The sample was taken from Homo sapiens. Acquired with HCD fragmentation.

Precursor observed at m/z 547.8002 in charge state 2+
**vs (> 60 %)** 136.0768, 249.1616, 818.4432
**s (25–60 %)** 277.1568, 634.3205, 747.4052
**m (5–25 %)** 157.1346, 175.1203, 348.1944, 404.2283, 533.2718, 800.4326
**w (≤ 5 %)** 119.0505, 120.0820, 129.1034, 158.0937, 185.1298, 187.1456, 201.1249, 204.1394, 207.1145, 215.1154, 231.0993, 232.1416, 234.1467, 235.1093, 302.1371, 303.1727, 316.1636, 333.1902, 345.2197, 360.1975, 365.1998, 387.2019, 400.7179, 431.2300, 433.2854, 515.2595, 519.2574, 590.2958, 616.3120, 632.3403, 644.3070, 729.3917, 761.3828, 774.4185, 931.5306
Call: YLALTEATGR (prob. 0.99)
Modifications: none | Monoisotopic mass: 1093.5768 Da | Mass error: +8.3 ppm | Intensity explained: 93% | Bonds covered: 9 of 9 | Observed mass: 1093.586 Da
Peaks accounted for: {"imm(Y)": 136.0768, "int. LA-28": 157.1346, "y1-17": 158.0937, "y1": 175.1203, "int. LA": 185.1298, "y2-17": 215.1154, "int. TE": 231.0993, "y2": 232.1416, "a2": 249.1616, "b2": 277.1568, "int. TEA": 302.1371, "y3-17": 316.1636, "y3": 333.1902, "b3": 348.1944, "y7-18^2": 365.1998, "y4-17": 387.2019, "y8-18^2": 400.7179, "y4": 404.2283, "y5-18": 515.2595, "y5": 533.2718, "y6-18": 616.3120, "y6": 634.3205, "y7-18": 729.3917, "y7": 747.4052, "y8-18": 800.4326, "y8": 818.4432, "y9": 931.5306}